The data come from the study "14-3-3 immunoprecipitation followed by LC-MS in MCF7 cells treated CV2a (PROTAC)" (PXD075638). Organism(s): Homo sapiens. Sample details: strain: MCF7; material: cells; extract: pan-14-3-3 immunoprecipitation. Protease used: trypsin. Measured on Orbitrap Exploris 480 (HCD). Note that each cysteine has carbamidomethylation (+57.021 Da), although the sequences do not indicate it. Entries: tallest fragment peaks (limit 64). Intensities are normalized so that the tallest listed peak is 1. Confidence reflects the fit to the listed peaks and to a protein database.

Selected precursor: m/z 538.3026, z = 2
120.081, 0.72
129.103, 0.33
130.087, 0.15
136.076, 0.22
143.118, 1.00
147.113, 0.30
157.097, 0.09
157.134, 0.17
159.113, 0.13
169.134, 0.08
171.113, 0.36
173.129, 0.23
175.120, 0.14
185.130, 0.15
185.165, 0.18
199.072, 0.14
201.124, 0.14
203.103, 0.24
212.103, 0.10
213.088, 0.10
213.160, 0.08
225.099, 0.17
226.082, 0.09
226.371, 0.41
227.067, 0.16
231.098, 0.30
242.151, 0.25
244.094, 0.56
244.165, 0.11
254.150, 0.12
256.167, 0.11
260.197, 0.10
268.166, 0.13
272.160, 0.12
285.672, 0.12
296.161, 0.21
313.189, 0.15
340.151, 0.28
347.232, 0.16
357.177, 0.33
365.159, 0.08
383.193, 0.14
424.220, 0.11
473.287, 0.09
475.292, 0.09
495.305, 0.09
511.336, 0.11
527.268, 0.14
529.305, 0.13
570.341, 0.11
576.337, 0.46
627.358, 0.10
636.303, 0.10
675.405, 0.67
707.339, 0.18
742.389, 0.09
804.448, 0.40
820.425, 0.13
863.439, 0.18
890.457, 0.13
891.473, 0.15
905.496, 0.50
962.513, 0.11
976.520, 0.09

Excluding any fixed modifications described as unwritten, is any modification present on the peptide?
Modifications to report: none.

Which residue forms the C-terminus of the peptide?
Lysine (K)

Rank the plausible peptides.
GLTEVTQSLK [99%]

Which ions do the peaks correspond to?
mz,ion
129.103,y1-H2O
130.087,y1-NH3
143.118,a2
147.113,y1
171.113,b2
244.165,a3
254.150,b3-H2O
260.197,y2
272.160,b3
347.232,y3
383.193,b4-H2O
475.292,y4
529.305,precursor-H2O^2
576.337,y5
675.405,y6
804.448,y7
905.496,y8